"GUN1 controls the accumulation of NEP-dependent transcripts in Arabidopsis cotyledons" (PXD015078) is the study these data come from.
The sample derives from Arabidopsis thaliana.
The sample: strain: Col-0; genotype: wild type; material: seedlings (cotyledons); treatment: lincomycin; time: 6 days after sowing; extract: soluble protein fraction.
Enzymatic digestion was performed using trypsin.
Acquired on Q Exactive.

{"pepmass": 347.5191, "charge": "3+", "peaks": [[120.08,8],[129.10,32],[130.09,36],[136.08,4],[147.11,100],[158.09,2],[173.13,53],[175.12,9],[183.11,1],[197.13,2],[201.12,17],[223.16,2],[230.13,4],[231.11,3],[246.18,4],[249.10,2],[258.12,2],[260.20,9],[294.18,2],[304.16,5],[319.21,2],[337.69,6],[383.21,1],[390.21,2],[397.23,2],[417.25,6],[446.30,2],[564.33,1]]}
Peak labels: y1 at 147.11; y2 at 246.18; y4 at 446.30; y1-H2O at 129.10; y1-NH3 at 130.09; y7-H2O++ at 397.23; internal SL-CO at 173.13; internal SL-H2O at 183.11; internal SL at 201.12
Peptide candidates:
- NDEHVSLVK (0.90)
Modifications: none | Theoretical neutral mass: 1039.5298 Da | Precursor mass error: +5.4 ppm | Cleavages seen: 3 of 8 | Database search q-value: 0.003 | Precursor neutral mass: 1039.535 Da